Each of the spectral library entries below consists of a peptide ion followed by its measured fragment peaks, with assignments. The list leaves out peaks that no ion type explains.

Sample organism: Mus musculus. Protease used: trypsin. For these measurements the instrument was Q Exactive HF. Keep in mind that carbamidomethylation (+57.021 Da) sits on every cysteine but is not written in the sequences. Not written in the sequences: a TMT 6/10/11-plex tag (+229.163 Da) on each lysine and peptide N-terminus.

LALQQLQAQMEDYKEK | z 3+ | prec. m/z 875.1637
136.076; 0.028 <immonium Y>
230.170; 1.000 <whole tag>
313.187; 0.023 <int(ALQ)>
315.259; 0.109 <a1>
343.254; 0.267 <b1>
370.208; 0.023 <int(LQQ)>
376.276; 0.423 <y1>
386.296; 0.023 <a2>
414.291; 0.305 <b2>
441.246; 0.022 <int(ALQQ)>
499.381; 0.024 <a3>
505.317; 0.074 <y2>
513.323; 0.168 <y4^2>
527.376; 0.223 <b3>
627.439; 0.022 <a4>
635.357; 0.018 <y6^2>
655.434; 0.207 <b4>
755.497; 0.027 <a5>
783.492; 0.187 <b5>
862.577; 0.025 <y3>
896.576; 0.106 <b6>
1024.634; 0.077 <b7>
1025.639; 0.094 <y4>
1095.672; 0.022 <b8>
P(correct): 0.99

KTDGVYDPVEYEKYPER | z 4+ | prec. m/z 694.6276
136.076; 0.293 <immonium Y>
158.093; 0.113 <y1-NH3>
175.119; 0.503 <y1>
230.170; 0.969 <whole tag>
294.217; 0.042 <b1^2>
326.171; 0.087 <int(PVE)>
384.188; 0.076 <y3-NH3>
401.214; 0.118 <y3>
402.255; 0.575 <b3^2>
430.766; 0.238 <b4^2>
461.272; 0.099 <y5^2>
480.300; 0.259 <b5^2>
561.832; 0.120 <b6^2>
564.277; 0.117 <y4>
587.428; 0.049 <b1>
607.325; 0.098 <y7^2>
610.341; 0.052 <b7-H2O^2>
619.345; 1.000 <b7^2>
650.372; 0.046 <int(YEK)>
667.872; 0.071 <b8^2>
671.845; 0.059 <y8^2>
717.407; 0.041 <b9^2>
769.906; 0.487 <y10^2>
779.415; 0.042 <int(EYEK)>
803.502; 0.047 <b3>
813.434; 0.040 <int(YEKY)>
860.524; 0.047 <b4>
931.598; 0.043 <a5>
959.593; 0.040 <b5>
975.532; 0.056 <int(PVEYEK)>
1213.646; 0.063 <y7>
1237.682; 0.087 <b7>
1342.685; 0.068 <y8>
1538.803; 0.075 <y10>
P(correct): 0.99